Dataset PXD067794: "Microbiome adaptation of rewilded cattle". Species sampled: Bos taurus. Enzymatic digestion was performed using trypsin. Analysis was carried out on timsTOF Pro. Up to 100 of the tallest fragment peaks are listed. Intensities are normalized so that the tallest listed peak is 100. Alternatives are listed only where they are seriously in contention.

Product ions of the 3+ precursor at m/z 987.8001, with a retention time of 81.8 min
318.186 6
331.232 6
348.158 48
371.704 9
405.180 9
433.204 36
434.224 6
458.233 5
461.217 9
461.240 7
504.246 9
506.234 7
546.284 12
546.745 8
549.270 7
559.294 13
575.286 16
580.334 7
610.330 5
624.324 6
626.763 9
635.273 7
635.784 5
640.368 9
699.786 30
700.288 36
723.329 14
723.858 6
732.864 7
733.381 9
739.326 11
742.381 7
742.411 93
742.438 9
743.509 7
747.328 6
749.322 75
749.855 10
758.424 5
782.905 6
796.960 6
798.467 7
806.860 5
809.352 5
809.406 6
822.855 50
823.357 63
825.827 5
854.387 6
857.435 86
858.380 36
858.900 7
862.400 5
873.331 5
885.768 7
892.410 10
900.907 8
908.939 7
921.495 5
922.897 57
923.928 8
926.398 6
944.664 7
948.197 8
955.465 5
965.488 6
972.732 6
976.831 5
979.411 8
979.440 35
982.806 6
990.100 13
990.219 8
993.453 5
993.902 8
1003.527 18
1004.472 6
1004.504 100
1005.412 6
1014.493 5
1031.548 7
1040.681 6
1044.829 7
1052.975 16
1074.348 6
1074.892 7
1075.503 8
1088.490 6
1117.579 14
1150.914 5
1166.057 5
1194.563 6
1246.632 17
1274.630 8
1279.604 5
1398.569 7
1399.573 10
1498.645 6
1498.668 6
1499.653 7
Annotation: 1004.504 y(8) | 742.411 y(6) | 857.435 y(7) | 433.204 y(3) | 858.380 b(9)-H2O | 1246.632 y(10) | 575.286 b(6) | 1117.579 y(9) | 559.294 y(9)++ | 546.284 y(4) | 1399.573 b(13) isotope | 371.704 y(6)++ | 405.180 b(4) | 504.246 b(5) | 732.864 y(12)++ | 1398.569 b(13) | 461.240 internal FAEL | 723.858 y(12)-H2O++ | 1005.412 b(10) | 747.328 b(8)
Match: TVGM(+15.99)VAGDEETYEVFAELFDPVIQ(+0.98)ER (95%)
Modifications: oxidation on M4 and deamidation on Q24
Chemical formula: C131H197N29O47S
Monoisotopic mass: 2960.3637 Da
Bond coverage: 14 of 25
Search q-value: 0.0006